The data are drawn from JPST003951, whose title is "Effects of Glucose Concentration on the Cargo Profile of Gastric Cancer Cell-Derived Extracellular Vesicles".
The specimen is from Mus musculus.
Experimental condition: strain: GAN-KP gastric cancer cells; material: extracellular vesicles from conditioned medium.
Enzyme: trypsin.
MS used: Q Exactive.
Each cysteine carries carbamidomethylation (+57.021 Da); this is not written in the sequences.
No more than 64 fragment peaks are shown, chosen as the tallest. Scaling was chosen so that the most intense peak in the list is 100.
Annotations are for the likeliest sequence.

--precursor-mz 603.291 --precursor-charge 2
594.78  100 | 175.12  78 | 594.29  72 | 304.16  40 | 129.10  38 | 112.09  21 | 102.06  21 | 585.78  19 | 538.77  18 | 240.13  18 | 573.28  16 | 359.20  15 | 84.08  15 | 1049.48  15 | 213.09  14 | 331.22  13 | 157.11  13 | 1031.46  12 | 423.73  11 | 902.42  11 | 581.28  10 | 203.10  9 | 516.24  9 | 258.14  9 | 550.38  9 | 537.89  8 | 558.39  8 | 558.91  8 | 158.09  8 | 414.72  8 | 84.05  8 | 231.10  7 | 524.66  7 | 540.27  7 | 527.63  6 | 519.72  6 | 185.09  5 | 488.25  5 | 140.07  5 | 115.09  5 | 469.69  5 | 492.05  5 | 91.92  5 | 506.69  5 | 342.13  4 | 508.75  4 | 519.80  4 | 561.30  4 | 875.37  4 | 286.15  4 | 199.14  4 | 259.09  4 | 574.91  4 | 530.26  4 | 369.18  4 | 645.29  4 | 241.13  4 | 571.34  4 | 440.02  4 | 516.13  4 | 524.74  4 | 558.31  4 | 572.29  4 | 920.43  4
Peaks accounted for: 175.12 is y1 +R, 304.16 is y2 +E, 561.30 is y4 +KE, 920.43 is y7 +TEE, 1049.48 is y8 +E, 286.15 is b2 +RE, 516.24 is b4 +TE, 645.29 is b5 +E, 902.42 is b7 +KE, 1031.46 is b8 +E, 157.11 is y1-H2O, 158.09 is y1-NH3, 359.20 is a3, 488.25 is a4, 594.29 is parent-H2O 2+, 594.78 is parent-NH3 2+, 203.10 is internal-ET-CO, 213.09 is internal-ET-H2O, 231.10 is internal-ET, 240.13 is internal-EK-H2O, 258.14 is internal-EK, 259.09 is internal-EE, 84.05 is imm. E-H2O, 84.08 is imm. K-NH3, 102.06 is imm. E, 112.09 is imm. R-NH3
Interpretation: RETEEKEER
Assignment confidence: very high, 99%
Modifications: none; Formula: C47H80N16O21; Theoretical neutral mass: 1204.5684 Da; Order not shown by the fragments: T3-E4, K6-E7